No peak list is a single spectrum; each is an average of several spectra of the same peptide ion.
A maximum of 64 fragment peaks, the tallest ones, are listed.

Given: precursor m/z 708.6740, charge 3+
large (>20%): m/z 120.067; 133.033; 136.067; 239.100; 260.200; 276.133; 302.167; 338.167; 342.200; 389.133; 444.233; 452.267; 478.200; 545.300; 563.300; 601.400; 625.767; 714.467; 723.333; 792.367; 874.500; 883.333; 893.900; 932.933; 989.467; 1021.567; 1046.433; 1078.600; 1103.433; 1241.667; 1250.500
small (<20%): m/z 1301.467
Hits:
1. HTVPQC[+57.0215]C[+57.0215]YGFC[+57.0215]IDLLIK - 99%
Monoisotopic mass: 2123.0002 Da; Cleavages seen: 11 of 16; Protein: Glutamate receptor ionotropic, NMDA 1 (Grin1, P35439); Protein positions: 449-465; Protein's organism: Rattus norvegicus
Fragment assignments:
- 260.200: y2
- 342.200: int IDL
- 545.300: b5-H2O
- 563.300: b5
- 601.400: y5
- 625.767: b10++
- 714.467: y6
- 723.333: b6
- 874.500: y7
- 883.333: b7
- 893.900: y14++
- 932.933: b15++
- 989.467: b16++
- 1021.567: y8
- 1046.433: b8
- 1078.600: y9
- 1103.433: b9
- 1241.667: y10
- 1250.500: b10

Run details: Source organism: Rattus norvegicus. These are CID spectra.